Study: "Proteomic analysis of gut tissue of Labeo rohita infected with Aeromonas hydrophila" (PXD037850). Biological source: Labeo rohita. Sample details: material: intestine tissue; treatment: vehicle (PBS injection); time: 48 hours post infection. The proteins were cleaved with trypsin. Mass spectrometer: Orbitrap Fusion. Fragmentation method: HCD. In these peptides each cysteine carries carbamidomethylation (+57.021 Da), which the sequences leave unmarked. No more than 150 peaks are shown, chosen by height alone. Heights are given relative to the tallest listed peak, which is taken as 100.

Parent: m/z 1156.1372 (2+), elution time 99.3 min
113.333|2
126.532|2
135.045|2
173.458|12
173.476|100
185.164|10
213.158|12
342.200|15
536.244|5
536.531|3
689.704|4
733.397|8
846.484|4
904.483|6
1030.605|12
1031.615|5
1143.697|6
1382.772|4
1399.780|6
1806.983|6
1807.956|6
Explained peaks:
ion	m/z
y7	733.40
y8	846.48
y10	1030.61
y11	1143.70
y16	1806.98
b2	213.16
b3	342.20
y13-NH3	1382.77
a2	185.16
internal PYFQ	536.24
y10 13C	1031.62
Peptide: VLEYPYFQQIALISDSALLK
Conf.: very likely, 90%
Elemental formula: C110H171N23O31; Precursor error: +3.8 ppm; Share of listed intensity explained: 38%; Cleavages seen: 7 of 19; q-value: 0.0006; Observed mass: 2310.260 Da